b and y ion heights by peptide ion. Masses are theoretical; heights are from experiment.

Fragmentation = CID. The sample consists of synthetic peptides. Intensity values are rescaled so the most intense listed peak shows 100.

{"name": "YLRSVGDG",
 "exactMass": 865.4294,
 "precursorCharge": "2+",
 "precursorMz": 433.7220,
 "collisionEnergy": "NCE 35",
 "msms": [[191.066,9,"y2"],[248.088,8,"y3"],[277.155,19,"b2"],[310.182,3,"b5^2"],[338.692,1,"b6^2"],[347.156,2,"y4"],[396.206,100,"b7^2"],[520.288,3,"b4"],[590.289,61,"y6"],[619.356,40,"b5"],[676.378,20,"b6"],[703.373,6,"y7"],[791.405,3,"b7"]]}

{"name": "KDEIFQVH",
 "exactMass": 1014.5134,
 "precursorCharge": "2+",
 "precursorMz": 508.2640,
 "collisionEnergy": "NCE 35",
 "msms": [[156.077,100,"y1"],[244.129,30,"b2"],[255.145,48,"y2"],[373.172,17,"b3"],[381.195,4,"b6^2"],[383.204,22,"y3"],[430.729,4,"b7^2"],[444.217,9,"y7^2"],[486.256,57,"b4"]]}

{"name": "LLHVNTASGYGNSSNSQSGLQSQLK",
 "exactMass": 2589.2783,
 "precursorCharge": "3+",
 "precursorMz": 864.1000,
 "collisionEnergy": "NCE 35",
 "msms": [[260.197,6,"y2"],[364.234,5,"b3"],[388.255,9,"y3"],[463.303,5,"b4"],[475.287,80,"y4"],[494.775,5,"y9^2"],[528.777,5,"b10^2"],[538.291,9,"y10^2"],[557.288,3,"b11^2"],[577.346,8,"b5"],[595.312,6,"y11^2"],[603.346,62,"y5"],[614.309,9,"b12^2"],[638.828,14,"y12^2"],[657.826,30,"b13^2"],[678.393,8,"b6"],[682.344,20,"y13^2"],[701.341,14,"b14^2"],[716.430,19,"y6"],[739.366,12,"y14^2"],[749.430,50,"b7"],[758.363,38,"b15^2"],[767.876,44,"y15^2"],[773.452,81,"y7"],[801.879,31,"b16^2"],[836.462,20,"b8"],[849.408,20,"y16^2"],[877.919,19,"y17^2"],[893.484,9,"b9"],[909.424,39,"b18^2"],[921.435,25,"y18^2"],[937.935,11,"b19^2"],[956.953,5,"y19^2"],[988.542,34,"y9"],[994.477,44,"b20^2"],[1007.477,8,"y20^2"],[1056.547,41,"b10"],[1058.506,100,"b21^2"],[1064.499,8,"y21^2"],[1075.574,45,"y10"],[1102.022,20,"b22^2"],[1113.569,12,"b11"],[1166.052,44,"b23^2"],[1182.562,5,"y23^2"],[1189.617,23,"y11"],[1222.594,66,"b24^2"],[1227.612,20,"b12"],[1276.649,17,"y12"],[1314.644,11,"b13"],[1363.681,6,"y13"],[1401.676,9,"b14"],[1515.719,6,"b15"],[1534.746,3,"y15"],[1602.751,6,"b16"]]}

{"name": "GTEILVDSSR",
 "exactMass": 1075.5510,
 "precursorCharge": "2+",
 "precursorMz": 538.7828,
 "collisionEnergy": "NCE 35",
 "msms": [[175.119,2,"y1"],[262.151,8,"y2"],[288.119,14,"b3"],[338.685,2,"y6^2"],[349.183,16,"y3"],[401.203,28,"b4"],[459.748,13,"y8^2"],[464.210,65,"y4"],[510.272,2,"y9^2"],[514.287,61,"b5"],[563.278,100,"y5"],[613.356,49,"b6"],[676.362,75,"y6"],[728.383,16,"b7"],[789.446,21,"y7"],[815.415,10,"b8"],[902.447,3,"b9"],[918.489,6,"y8"]]}

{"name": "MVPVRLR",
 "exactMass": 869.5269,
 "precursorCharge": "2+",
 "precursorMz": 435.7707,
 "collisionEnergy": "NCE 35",
 "msms": [[175.119,5,"y1"],[231.116,4,"b2"],[288.203,2,"y2"],[320.716,100,"y5^2"],[370.250,4,"y6^2"],[427.237,5,"b4"],[543.373,1,"y4"],[583.338,2,"b5"],[640.425,32,"y5"],[696.423,4,"b6"]]}

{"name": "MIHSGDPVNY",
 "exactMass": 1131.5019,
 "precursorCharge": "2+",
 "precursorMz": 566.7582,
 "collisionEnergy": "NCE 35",
 "msms": [[182.081,10,"y1"],[245.132,1,"b2"],[296.124,29,"y2"],[369.666,1,"b7^2"],[382.191,2,"b3"],[419.200,11,"b8^2"],[476.221,100,"b9^2"],[492.245,19,"y4"],[501.238,1,"y9^2"],[526.244,2,"b5"],[641.271,25,"b6"],[738.324,2,"b7"],[751.326,2,"y7"],[837.392,91,"b8"],[888.385,3,"y8"],[951.435,34,"b9"]]}

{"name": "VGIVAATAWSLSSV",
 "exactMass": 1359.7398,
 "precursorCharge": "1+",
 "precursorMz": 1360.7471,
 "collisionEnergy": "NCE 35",
 "msms": [[440.287,6,"b5"],[612.372,13,"b7"],[683.409,41,"b8"],[749.383,11,"y7"],[850.430,9,"y8"],[869.488,100,"b9"],[921.468,11,"y9"],[956.520,61,"b10"],[992.505,7,"y10"],[1069.604,87,"b11"],[1091.573,7,"y11"],[1156.636,72,"b12"],[1243.668,41,"b13"],[1261.679,11,"y13"]]}

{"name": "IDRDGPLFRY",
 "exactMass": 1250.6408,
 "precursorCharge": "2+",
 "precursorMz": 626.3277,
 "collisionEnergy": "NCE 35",
 "msms": [[182.081,8,"y1"],[229.118,11,"b2"],[279.138,2,"b5^2"],[338.182,2,"y2"],[348.197,4,"y5^2"],[384.206,1,"b7^2"],[385.219,2,"b3"],[434.222,2,"y7^2"],[457.740,5,"b8^2"],[485.251,6,"y3"],[500.246,7,"b4"],[512.272,48,"y8^2"],[535.791,78,"b9^2"],[557.268,6,"b5"],[569.786,45,"y9^2"],[598.335,100,"y4"],[654.321,1,"b6"],[695.388,4,"y5"],[752.409,4,"y6"],[767.405,6,"b7"],[867.436,2,"y7"],[914.473,1,"b8"],[1023.537,18,"y8"],[1070.574,24,"b9"],[1138.564,3,"y9"]]}

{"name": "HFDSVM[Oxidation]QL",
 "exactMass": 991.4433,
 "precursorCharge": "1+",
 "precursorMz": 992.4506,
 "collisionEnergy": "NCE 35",
 "msms": [[285.135,3,"b2"],[400.162,19,"b3"],[407.196,13,"y3"],[487.194,9,"b4"],[506.264,3,"y4"],[586.262,40,"b5"],[593.296,5,"y5"],[708.323,10,"y6"],[733.297,56,"b6"],[855.392,16,"y7"],[861.356,100,"b7"]]}

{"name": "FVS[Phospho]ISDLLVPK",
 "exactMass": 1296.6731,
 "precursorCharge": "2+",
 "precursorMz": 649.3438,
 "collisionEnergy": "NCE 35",
 "msms": [[244.166,100,"y2"],[247.144,27,"b2"],[285.205,2,"y5^2"],[342.718,4,"y6^2"],[343.234,33,"y3"],[386.234,5,"y7^2"],[414.142,15,"b3"],[456.318,22,"y4"],[526.275,8,"y9^2"],[527.227,41,"b4"],[569.402,30,"y5"],[575.810,22,"y10^2"],[614.259,13,"b5"],[684.429,18,"y6"],[729.286,5,"b6"],[771.461,87,"y7"],[842.370,6,"b7"],[884.545,20,"y8"],[955.454,10,"b8"],[1051.543,58,"y9"],[1054.522,31,"b9"],[1150.612,2,"y10"],[1151.575,2,"b10"]]}

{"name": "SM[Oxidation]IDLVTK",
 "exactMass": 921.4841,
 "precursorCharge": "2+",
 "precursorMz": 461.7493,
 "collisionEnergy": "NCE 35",
 "msms": [[147.113,3,"y1"],[235.075,35,"b2"],[248.160,11,"y2"],[344.716,1,"y6^2"],[347.229,7,"y3"],[348.159,12,"b3"],[418.233,13,"y7^2"],[575.340,32,"y5"],[576.270,13,"b5"],[675.338,6,"b6"],[688.424,100,"y6"],[776.386,4,"b7"]]}

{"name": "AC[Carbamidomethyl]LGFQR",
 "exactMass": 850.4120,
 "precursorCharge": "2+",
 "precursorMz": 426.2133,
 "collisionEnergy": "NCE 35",
 "msms": [[175.119,3,"y1"],[232.075,47,"b2"],[254.137,16,"y4^2"],[303.178,5,"y2"],[310.679,1,"y5^2"],[345.159,27,"b3"],[390.695,13,"y6^2"],[402.181,4,"b4"],[450.246,8,"y3"],[507.267,71,"y4"],[549.249,4,"b5"],[620.352,100,"y5"],[677.308,3,"b6"]]}

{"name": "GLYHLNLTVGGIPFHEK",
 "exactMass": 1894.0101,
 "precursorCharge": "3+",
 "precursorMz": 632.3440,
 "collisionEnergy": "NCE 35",
 "msms": [[276.155,2,"y2"],[329.171,12,"y5^2"],[385.713,2,"y6^2"],[413.214,5,"y3"],[414.224,5,"y7^2"],[442.735,17,"y8^2"],[456.751,5,"b8^2"],[471.235,2,"b4"],[492.269,16,"y9^2"],[506.285,3,"b9^2"],[534.795,6,"b10^2"],[542.793,4,"y10^2"],[560.283,4,"y4"],[563.306,8,"b11^2"],[584.319,4,"b5"],[599.335,2,"y11^2"],[619.848,17,"b12^2"],[656.356,4,"y12^2"],[657.336,100,"y5"],[668.375,1,"b13^2"],[698.362,4,"b6"],[712.898,5,"y13^2"],[770.420,4,"y6"],[781.428,11,"y14^2"],[810.438,9,"b15^2"],[811.446,9,"b7"],[827.441,17,"y7"],[862.960,8,"y15^2"],[874.960,3,"b16^2"],[884.462,51,"y8"],[912.494,12,"b8"],[983.531,12,"y9"],[1011.562,7,"b9"],[1068.584,3,"b10"],[1084.579,1,"y10"],[1125.605,21,"b11"],[1197.663,1,"y11"],[1238.689,5,"b12"]]}

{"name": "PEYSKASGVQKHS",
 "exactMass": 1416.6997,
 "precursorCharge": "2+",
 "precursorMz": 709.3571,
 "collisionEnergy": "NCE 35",
 "msms": [[227.103,6,"b2"],[243.109,26,"y2"],[371.204,3,"y3"],[390.166,26,"b3"],[477.198,19,"b4"],[499.262,6,"y4"],[588.306,10,"b11^2"],[596.309,58,"y11^2"],[598.331,3,"y5"],[605.293,35,"b5"],[655.352,23,"y6"],[656.836,52,"b12^2"],[660.831,52,"y12^2"],[676.330,35,"b6"],[742.384,32,"y7"],[763.362,16,"b7"],[813.421,74,"y8"],[820.384,3,"b8"],[919.452,32,"b9"],[941.516,16,"y9"],[1028.548,19,"y10"],[1047.510,29,"b10"],[1175.605,100,"b11"],[1191.612,23,"y11"]]}